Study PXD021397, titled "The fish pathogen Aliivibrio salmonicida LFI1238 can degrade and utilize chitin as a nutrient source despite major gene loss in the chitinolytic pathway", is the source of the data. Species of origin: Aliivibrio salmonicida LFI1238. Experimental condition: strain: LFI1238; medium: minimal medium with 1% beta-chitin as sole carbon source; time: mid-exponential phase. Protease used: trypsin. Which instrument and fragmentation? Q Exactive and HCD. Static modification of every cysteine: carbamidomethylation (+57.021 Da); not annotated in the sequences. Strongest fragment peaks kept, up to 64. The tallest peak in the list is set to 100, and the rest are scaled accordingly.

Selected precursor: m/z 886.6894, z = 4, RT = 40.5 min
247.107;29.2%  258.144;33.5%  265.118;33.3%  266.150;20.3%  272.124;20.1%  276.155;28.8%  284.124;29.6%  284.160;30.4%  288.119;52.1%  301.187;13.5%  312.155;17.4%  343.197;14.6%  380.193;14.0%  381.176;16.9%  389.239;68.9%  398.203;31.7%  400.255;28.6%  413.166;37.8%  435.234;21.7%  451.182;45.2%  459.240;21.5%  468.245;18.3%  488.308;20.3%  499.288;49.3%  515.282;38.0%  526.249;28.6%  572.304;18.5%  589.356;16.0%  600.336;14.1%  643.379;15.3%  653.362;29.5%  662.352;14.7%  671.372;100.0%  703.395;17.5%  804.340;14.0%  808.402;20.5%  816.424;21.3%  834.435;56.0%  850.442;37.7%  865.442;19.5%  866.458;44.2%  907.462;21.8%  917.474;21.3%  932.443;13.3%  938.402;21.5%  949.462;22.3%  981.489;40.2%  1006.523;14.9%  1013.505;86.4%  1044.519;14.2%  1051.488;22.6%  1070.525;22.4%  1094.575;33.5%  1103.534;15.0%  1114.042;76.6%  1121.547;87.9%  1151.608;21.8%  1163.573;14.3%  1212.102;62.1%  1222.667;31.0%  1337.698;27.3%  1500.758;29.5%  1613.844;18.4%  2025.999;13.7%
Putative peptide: ATKVDGVYTADPVSNPDAELYDKLDYNTVLEK - 0.99
Mods: none
Molecular formula: C157H243N37O56
Calculated monoisotopic mass: 3542.7304 Da
Intensity explained: 83%
Cleavages seen: 27 of 31
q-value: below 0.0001
Source protein: Uridylate kinase (pyrH, B6EK55)
Interpreted peaks: {"247.107": "internal YT-H2O", "258.144": "b5²⁺", "265.118": "internal YT", "272.124": "internal VDG", "276.155": "y2", "284.124": "internal ADP", "284.160": "b3-NH3", "288.119": "internal TAD", "301.187": "b3", "312.155": "internal DPV", "343.197": "y6-H2O²⁺", "389.239": "y3", "398.203": "internal PVSN", "400.255": "b4", "413.166": "internal PDAE", "451.182": "internal YTAD", "459.240": "b9-H2O²⁺", "468.245": "b9²⁺", "488.308": "y4", "515.282": "b5", "526.249": "internal PDAEL", "572.304": "b6", "589.356": "y5", "643.379": "a7", "653.362": "b7-H2O", "671.372": "b7", "703.395": "y6", "808.402": "b16²⁺", "816.424": "b8-H2O", "834.435": "b8", "866.458": "y7", "907.462": "y15²⁺", "917.474": "b9-H2O", "981.489": "y8", "1006.523": "b10", "1013.505": "y17²⁺", "1070.525": "y18²⁺", "1094.575": "y9", "1103.534": "b11-H2O", "1114.042": "y19²⁺", "1121.547": "b11", "1163.573": "y20²⁺", "1212.102": "y21²⁺", "1222.667": "y10", "1337.698": "y11", "1500.758": "y12", "1613.844": "y13", "2025.999": "y17"}